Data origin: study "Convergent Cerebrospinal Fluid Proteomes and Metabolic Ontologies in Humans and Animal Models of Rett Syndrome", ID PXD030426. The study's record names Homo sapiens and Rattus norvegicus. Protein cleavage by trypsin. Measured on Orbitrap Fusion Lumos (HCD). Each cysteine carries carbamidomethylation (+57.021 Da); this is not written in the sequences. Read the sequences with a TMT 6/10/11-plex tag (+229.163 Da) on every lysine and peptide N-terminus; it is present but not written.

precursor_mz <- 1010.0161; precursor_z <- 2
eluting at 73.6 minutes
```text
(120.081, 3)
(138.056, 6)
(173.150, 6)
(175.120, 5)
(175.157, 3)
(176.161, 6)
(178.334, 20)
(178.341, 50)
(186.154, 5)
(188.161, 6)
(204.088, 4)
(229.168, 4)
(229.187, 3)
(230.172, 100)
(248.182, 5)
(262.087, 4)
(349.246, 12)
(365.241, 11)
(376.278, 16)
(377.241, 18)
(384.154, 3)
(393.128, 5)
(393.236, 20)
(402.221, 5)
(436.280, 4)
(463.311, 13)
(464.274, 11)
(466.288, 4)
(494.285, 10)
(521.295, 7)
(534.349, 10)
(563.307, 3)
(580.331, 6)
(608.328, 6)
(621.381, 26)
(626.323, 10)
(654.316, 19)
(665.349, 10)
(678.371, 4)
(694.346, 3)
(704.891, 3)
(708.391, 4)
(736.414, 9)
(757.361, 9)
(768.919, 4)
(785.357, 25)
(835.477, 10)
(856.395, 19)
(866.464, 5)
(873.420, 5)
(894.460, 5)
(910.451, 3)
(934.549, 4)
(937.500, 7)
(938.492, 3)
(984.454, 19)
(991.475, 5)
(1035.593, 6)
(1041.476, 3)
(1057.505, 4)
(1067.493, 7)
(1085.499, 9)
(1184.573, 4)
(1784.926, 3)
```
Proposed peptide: YTCMAQTVVDSASK
Posterior probability: 50%
Competing matches: YTCMAQTVVDGTSK, probability 50%
Neutral mass: 2018.018 Da
What each peak is, assuming the first: whole tag (230.172), a1 (365.241), y1 (376.278), int. TCM (393.128), b1 (393.236), y2 (463.311), a2 (466.288), b2 (494.285), y3 (534.349), y4 (621.381), a3 (626.323), b3 (654.316), y5 (736.414), a4 (757.361), b4 (785.357), y6 (835.477), b5 (856.395), y7 (934.549), b6 (984.454), y8 (1035.593), a7 (1057.505), b7-H2O (1067.493), b7 (1085.499), b8 (1184.573)